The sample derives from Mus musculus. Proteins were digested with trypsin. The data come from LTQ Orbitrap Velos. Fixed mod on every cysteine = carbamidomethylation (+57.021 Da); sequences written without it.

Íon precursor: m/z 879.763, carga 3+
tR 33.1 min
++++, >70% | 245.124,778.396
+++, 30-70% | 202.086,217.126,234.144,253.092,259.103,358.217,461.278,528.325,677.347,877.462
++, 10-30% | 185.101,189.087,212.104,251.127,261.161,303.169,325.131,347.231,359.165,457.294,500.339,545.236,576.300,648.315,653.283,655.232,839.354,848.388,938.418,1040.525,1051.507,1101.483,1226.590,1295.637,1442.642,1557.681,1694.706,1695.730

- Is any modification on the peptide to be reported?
  No.

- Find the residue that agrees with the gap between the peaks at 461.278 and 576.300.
  A residue mass of 115.027, that of aspartate (D), matches the observed gap of 115.022.

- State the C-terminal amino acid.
  K, that is, lysine.

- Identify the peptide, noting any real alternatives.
    TSNPFLVAIHDSEADYVTTDNLSK	confident, 99%

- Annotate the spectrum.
  b2	189.087
y2	234.144
y3	347.231
y4	461.278
y5	576.300
y6	677.347
y7	778.396
y15-NH3²⁺	839.354
y8	877.462
y9	1040.525
y11	1226.590
y14	1557.681

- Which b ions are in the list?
  b2.